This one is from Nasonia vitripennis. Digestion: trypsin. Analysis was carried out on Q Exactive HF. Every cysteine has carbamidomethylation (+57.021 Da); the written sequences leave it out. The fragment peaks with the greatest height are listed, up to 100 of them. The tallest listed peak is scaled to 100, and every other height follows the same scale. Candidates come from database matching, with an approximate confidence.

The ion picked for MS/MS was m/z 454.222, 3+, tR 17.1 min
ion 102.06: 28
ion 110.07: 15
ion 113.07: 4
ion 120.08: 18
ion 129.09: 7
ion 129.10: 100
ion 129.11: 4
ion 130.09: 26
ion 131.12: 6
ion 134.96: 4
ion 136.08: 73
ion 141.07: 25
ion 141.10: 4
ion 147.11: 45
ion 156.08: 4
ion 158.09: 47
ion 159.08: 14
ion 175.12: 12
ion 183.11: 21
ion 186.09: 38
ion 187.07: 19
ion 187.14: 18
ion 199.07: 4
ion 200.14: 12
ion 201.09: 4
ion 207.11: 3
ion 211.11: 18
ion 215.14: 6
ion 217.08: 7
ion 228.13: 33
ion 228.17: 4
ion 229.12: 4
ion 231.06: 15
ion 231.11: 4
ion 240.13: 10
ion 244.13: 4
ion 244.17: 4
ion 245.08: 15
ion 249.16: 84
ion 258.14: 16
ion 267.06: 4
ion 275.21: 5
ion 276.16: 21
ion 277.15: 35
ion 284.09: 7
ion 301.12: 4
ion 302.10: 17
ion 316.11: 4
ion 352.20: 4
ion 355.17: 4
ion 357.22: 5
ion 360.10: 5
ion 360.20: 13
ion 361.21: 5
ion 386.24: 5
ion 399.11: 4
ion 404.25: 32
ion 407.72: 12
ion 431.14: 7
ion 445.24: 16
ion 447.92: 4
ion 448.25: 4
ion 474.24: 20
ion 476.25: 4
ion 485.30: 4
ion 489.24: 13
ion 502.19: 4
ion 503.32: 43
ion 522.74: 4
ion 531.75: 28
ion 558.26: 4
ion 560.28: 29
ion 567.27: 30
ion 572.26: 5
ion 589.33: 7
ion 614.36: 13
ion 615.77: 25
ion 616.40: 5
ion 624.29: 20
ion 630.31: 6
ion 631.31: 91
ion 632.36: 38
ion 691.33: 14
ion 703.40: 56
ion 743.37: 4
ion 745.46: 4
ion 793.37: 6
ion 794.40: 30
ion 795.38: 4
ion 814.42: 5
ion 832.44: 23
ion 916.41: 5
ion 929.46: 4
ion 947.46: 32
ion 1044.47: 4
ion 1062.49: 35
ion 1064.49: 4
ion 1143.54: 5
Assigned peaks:
ion	m/z
y1	147.11
y2	276.16
y3	404.25
y4	503.32
y5	632.36
y6	703.40
y6^2	352.20
y7	832.44
y8	947.46
y8^2	474.24
y9	1062.49
y9^2	531.75
y10^2	567.27
y11^2	624.29
b2	228.13
y1-H2O	129.10
y1-NH3	130.09
y2-H2O	258.14
y3-H2O	386.24
y4-H2O	485.30
y5-H2O	614.36
y7-H2O	814.42
y7-H2O^2	407.72
y8-H2O	929.46
y9-H2O	1044.47
y10-H2O^2	558.26
y11-NH3^2	615.77
b2-NH3	211.11
a2	200.14
internal NAD	301.12
internal ADD	302.10
internal DEA	316.11
internal EVK	357.22
internal DDE	360.10
internal ADDE	431.14
Imm-E	102.06
Candidate peptides:
- INADDEAEVKEK (confidence 90%)
Modified residues: none | Chemical formula: C56H93N15O24 | Theoretical neutral mass: 1359.6518 Da | Matched intensity: 48% | Bonds covered: 11 of 11 | Source protein: Uncharacterized protein (A0A7M7LM08) | Organism: Nasonia vitripennis